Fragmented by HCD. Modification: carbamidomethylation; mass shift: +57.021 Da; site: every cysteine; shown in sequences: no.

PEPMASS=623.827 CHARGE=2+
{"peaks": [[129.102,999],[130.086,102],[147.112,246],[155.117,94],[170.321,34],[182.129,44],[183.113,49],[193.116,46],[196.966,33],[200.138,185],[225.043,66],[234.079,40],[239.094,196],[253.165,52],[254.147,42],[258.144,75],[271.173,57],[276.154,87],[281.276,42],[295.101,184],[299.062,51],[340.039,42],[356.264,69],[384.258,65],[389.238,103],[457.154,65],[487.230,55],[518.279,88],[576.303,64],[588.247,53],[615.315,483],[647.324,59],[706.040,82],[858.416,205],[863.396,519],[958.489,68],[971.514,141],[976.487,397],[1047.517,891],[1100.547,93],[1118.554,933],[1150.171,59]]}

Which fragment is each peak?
{"147.112": "y1", "276.154": "y2", "389.238": "y3", "518.279": "y4", "647.324": "y5", "863.396": "y7", "976.487": "y8", "1047.517": "y9", "1118.554": "y10", "200.138": "b2", "271.173": "b3", "384.258": "b4", "858.416": "b8", "1100.547": "b10", "129.102": "y1-H2O", "130.086": "y1-NH3", "258.144": "y2-H2O", "182.129": "b2-H2O", "183.113": "b2-NH3", "253.165": "b3-H2O", "254.147": "b3-NH3", "356.264": "a4", "615.315": "precursor-NH3²⁺"}

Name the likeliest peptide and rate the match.
KAALSEEELEK [almost certain, 99%]

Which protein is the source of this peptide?
Eukaryotic translation initiation factor 4 gamma 1 (EIF4G1, Q04637), residues 1234 to 1244.

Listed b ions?
b2, b3, b4, b8 and b10.

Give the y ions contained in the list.
y1, y2, y3, y4, y5, y7, y8, y9 and y10.